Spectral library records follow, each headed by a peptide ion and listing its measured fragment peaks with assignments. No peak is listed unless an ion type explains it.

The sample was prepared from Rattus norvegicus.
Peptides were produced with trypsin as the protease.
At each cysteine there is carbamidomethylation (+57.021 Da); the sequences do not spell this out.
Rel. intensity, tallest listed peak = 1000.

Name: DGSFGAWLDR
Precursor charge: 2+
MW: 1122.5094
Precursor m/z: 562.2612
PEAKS
[120.081,1000] = imm F
[145.060,121] = a2
[158.092,87] = y1-NH3
[159.091,354] = imm W
[173.055,262] = b2
[175.118,529] = y1
[205.096,83] = int(FG)
[242.076,164] = b3-H2O
[260.087,174] = b3
[315.144,101] = int(GAW)
[403.229,119] = y3
[589.308,290] = y4
[660.343,96] = y5
[717.365,598] = y6
[864.431,163] = y7
Est. probability: 99%

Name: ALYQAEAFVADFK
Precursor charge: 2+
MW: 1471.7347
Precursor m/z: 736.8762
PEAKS
[101.072,91] = imm Q
[120.081,560] = imm F
[129.103,102] = y1-H2O
[130.087,43] = y1-NH3
[136.076,1000] = imm Y
[147.113,99] = y1
[157.134,234] = a2
[185.129,148] = b2
[201.087,75] = int(AE)
[219.113,45] = int(AF)
[272.124,101] = int(AEA)
[292.129,211] = int(YQ)
[294.182,249] = y2
[348.155,35] = int(EAF)
[363.166,39] = int(YQA)
[391.197,35] = y3-H2O
[409.208,76] = y3
[419.192,38] = int(AEAF)
[433.209,35] = int(FVAD)
[480.246,101] = y4
[579.316,47] = y5
[797.418,58] = y7
[926.460,53] = y8
[997.495,92] = y9
[1108.528,40] = y10-NH3
Est. probability: 99%

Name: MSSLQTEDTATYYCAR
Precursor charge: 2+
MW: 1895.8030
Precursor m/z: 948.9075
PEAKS
[101.071,196] = imm Q
[104.053,331] = imm M
[173.128,307] = int(SL-CO)
[175.119,336] = y1
[201.069,183] = b2-H2O
[201.123,176] = int(SL)
[219.079,196] = b2
[242.149,176] = int(LQ)
[246.155,116] = y2
[288.101,1000] = b3-H2O
[306.111,214] = b3
[389.159,130] = y3-NH3
[401.184,193] = b4-H2O
[406.186,217] = y3
[569.249,299] = y4
[732.313,226] = y5
[833.355,359] = y6
[904.396,244] = y7
[1005.445,578] = y8
[1120.474,387] = y9
[1249.512,326] = y10
[1350.566,495] = y11
[1461.600,154] = y12-NH3
[1478.606,122] = y12
[1479.612,179] = y12 iso1
Est. probability: 99%

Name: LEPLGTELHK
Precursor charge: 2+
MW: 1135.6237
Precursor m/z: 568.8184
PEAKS
[102.055,274] = imm E
[110.071,677] = imm H
[129.102,363] = y1-H2O
[130.086,268] = y1-NH3
[147.112,402] = y1
[215.138,1000] = a2
[243.133,408] = b2
[266.160,279] = y2-H2O
[284.171,442] = y2
[397.255,159] = y3
[447.754,307] = y8++
[498.253,109] = int(PLGTE)
[611.335,116] = b6
[666.353,104] = y6-H2O
[684.365,772] = y6
[797.449,389] = y7
[894.502,324] = y8
Est. probability: 99%